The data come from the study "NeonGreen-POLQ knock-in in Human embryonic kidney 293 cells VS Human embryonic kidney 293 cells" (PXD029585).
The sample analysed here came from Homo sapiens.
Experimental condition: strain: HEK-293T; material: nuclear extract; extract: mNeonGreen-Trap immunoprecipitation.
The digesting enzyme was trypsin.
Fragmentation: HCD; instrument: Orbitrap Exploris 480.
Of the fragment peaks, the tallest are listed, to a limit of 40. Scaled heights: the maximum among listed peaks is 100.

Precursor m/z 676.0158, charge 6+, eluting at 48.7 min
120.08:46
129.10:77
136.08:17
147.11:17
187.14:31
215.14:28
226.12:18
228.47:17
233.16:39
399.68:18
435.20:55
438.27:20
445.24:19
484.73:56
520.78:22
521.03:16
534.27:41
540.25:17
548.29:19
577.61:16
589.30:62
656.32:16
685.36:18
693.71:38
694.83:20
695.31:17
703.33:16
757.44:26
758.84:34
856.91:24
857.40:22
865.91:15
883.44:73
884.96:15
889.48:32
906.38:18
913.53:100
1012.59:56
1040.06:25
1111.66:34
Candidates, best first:
  KMQQENM(ox)KPQEQLTLEPYERDHAVVVGVYRPPPK (0.45)
  KM(ox)QQENMKPQEQLTLEPYERDHAVVVGVYRPPPK (0.45)
The site of the modification is ambiguous.
From protein: rRNA 2'-O-methyltransferase fibrillarin (FBL, P22087) | Species: Homo sapiens | Observed mass: 4050.051 Da
Peak assignments (top candidate): {"913.53": "y8+", "129.10": "y1-H2O+", "1012.59": "y9+", "693.71": "y18+++", "758.84": "b12++", "1111.66": "y10+", "757.44": "y6+", "1040.06": "y18++", "856.91": "b14-H2O++", "857.40": "b14-NH3++", "438.27": "y4+", "906.38": "b7+", "136.08": "immonium Y", "147.11": "y1+", "577.61": "b14+++", "865.91": "b14++"}